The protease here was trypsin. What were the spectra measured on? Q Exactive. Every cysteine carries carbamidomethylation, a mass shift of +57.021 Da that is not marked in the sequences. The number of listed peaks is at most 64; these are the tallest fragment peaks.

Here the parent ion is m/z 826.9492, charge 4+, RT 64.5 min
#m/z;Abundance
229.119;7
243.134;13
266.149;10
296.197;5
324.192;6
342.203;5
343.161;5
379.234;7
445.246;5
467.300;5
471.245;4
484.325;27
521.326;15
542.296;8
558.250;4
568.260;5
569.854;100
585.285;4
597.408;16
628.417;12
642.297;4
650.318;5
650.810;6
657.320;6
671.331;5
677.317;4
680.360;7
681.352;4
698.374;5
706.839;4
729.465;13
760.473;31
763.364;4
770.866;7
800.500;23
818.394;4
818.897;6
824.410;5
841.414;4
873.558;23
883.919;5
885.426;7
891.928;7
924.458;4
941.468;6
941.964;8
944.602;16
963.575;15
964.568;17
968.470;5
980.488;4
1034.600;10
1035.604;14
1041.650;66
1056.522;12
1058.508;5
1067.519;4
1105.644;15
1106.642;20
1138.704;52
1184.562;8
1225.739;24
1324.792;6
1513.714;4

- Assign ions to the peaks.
  y(4) 484.325
y(5) +L 597.408
y(6) +Y 760.473
y(7) +L 873.558
y(8) +A 944.602
y(9) +P 1041.650
y(9)++ 521.326
y(10) +P 1138.704
y(10)++ 569.854
y(11) +S 1225.739
y(12) +V 1324.792
b(2) +EI 243.134
b(3) +V 342.203
b(4) +E 471.245
b(5) +N 585.285
b(6) +L 698.374
b(16)++ 891.928
b(17)++ +V 941.468
y(4)-NH3 467.300
b(3)-H2O 324.192
b(5)-NH3 568.260
b(6)-H2O 680.360
b(6)-NH3 681.352
b(15)-H2O++ 818.394
b(15)-NH3++ 818.897
internal-VE 229.119
internal-PPA 266.149
internal-VEN 343.161
internal-PPAL 379.234
internal-PALY 445.246
internal-PPALY 542.296
b(17)++ iso1 941.964

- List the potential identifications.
  1. EIVENLNNADLDKNAEVVVSPPALYLPLVR [99%]

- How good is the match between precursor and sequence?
  A theoretical m/z of 826.9501 puts the error at -1.1 ppm.

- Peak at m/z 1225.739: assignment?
  At m/z 1225.739 the ion is y(11), which denotes the last 11 residues (SPPALYLPLVR), charge 1+.

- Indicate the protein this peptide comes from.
  Triosephosphate isomerase (FUG_LOCUS103904, A0A2H3G528, Gibberella zeae), residues 22 to 51.